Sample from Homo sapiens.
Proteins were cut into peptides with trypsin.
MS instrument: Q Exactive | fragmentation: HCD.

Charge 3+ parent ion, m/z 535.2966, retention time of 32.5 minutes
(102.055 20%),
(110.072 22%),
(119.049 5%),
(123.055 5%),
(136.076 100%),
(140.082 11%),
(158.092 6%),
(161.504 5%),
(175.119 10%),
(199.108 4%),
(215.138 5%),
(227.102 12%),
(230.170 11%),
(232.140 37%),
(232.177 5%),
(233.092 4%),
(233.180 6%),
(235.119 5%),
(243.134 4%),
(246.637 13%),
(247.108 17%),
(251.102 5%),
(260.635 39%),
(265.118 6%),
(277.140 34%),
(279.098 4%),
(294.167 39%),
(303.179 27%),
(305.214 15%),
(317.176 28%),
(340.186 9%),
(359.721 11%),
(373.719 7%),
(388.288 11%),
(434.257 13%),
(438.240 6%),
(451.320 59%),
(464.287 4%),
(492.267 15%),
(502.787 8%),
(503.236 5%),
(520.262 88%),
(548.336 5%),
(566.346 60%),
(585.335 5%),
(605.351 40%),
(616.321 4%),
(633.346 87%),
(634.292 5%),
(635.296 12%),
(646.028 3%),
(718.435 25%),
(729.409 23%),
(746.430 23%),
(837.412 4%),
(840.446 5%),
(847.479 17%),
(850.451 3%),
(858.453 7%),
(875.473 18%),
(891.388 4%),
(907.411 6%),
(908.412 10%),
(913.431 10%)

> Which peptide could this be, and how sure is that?
HRPELIEYDK(+304.21) (prob. 0.99)

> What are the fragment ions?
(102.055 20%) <Imm-E>,
(110.072 22%) <Imm-H>,
(119.049 5%) <none>,
(123.055 5%) <none>,
(136.076 100%) <Imm-Y>,
(140.082 11%) <none>,
(158.092 6%) <none>,
(161.504 5%) <none>,
(175.119 10%) <none>,
(199.108 4%) <int(PE-CO)>,
(215.138 5%) <int(EL-CO)>,
(227.102 12%) <int(PE)>,
(230.170 11%) <none>,
(232.140 37%) <none>,
(232.177 5%) <none>,
(233.092 4%) <none>,
(233.180 6%) <none>,
(235.119 5%) <none>,
(243.134 4%) <int(EL)>,
(246.637 13%) <none>,
(247.108 17%) <none>,
(251.102 5%) <int(YD-CO)>,
(260.635 39%) <b4^2+>,
(265.118 6%) <none>,
(277.140 34%) <b2-NH3>,
(279.098 4%) <int(YD)>,
(294.167 39%) <b2>,
(303.179 27%) <none>,
(305.214 15%) <tag ion>,
(317.176 28%) <b5^2+>,
(340.186 9%) <int(PEL)>,
(359.721 11%) <none>,
(373.719 7%) <b6^2+>,
(388.288 11%) <none>,
(434.257 13%) <none>,
(438.240 6%) <b7^2+>,
(451.320 59%) <y1>,
(464.287 4%) <none>,
(492.267 15%) <a4>,
(502.787 8%) <none>,
(503.236 5%) <b4-NH3>,
(520.262 88%) <b4>,
(548.336 5%) <y2-H2O>,
(566.346 60%) <y2>,
(585.335 5%) <none>,
(605.351 40%) <a5>,
(616.321 4%) <b5-NH3>,
(633.346 87%) <b5>,
(634.292 5%) <none>,
(635.296 12%) <none>,
(646.028 3%) <none>,
(718.435 25%) <a6>,
(729.409 23%) <y3>,
(746.430 23%) <b6>,
(837.412 4%) <none>,
(840.446 5%) <y4-H2O>,
(847.479 17%) <a7>,
(850.451 3%) <none>,
(858.453 7%) <y4>,
(875.473 18%) <b7>,
(891.388 4%) <none>,
(907.411 6%) <none>,
(908.412 10%) <none>,
(913.431 10%) <none>

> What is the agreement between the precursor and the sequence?
We calculate m/z 535.2970, so the error is -0.7 ppm.

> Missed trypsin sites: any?
Missed sites: 0.